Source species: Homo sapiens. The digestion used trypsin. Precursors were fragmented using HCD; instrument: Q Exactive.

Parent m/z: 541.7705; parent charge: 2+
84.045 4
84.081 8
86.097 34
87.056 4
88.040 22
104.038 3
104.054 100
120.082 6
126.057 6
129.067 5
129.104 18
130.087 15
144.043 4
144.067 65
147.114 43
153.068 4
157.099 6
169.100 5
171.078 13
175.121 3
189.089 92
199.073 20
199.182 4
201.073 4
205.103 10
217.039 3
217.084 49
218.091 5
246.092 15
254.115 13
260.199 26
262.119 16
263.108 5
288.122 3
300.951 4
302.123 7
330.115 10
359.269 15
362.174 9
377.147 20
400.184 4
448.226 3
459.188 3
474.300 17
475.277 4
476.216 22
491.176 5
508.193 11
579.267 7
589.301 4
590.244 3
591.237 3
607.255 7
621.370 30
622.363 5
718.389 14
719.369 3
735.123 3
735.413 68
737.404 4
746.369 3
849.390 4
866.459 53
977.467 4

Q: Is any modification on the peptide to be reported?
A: Modifications to report: none.

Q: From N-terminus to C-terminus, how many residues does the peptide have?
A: 9 residues long.

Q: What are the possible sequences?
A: DTMNFDVIK
Probability: 0.99

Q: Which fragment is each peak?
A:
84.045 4 ?
84.081 8 K-NH3 immonium
86.097 34 L/I immonium
87.056 4 N immonium
88.040 22 a1
104.038 3 ?
104.054 100 M immonium
120.082 6 F immonium
126.057 6 ?
129.067 5 ?
129.104 18 y1-H2O
130.087 15 y1-NH3
144.043 4 ?
144.067 65 ?
147.114 43 y1
153.068 4 ?
157.099 6 ?
169.100 5 ?
171.078 13 ?
175.121 3 ?
189.089 92 a2
199.073 20 b2-H2O
199.182 4 ?
201.073 4 ?
205.103 10 ?
217.039 3 ?
217.084 49 b2
218.091 5 ?
246.092 15 MN internal
254.115 13 ?
260.199 26 y2
262.119 16 ?
263.108 5 FD internal
288.122 3 ?
300.951 4 ?
302.123 7 ?
330.115 10 b3-H2O
359.269 15 y3
362.174 9 FDV internal
377.147 20 NFD internal
400.184 4 ?
448.226 3 ?
459.188 3 ?
474.300 17 y4
475.277 4 ?
476.216 22 NFDV internal
491.176 5 ?
508.193 11 MNFD internal
579.267 7 ?
589.301 4 ?
590.244 3 ?
591.237 3 b5-H2O
607.255 7 ?
621.370 30 y5
622.363 5 ?
718.389 14 y6-NH3
719.369 3 ?
735.123 3 ?
735.413 68 y6
737.404 4 ?
746.369 3 ?
849.390 4 ?
866.459 53 y7
977.467 4 ?

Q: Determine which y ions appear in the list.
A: y1, y2, y3, y4, y5, y6 and y7.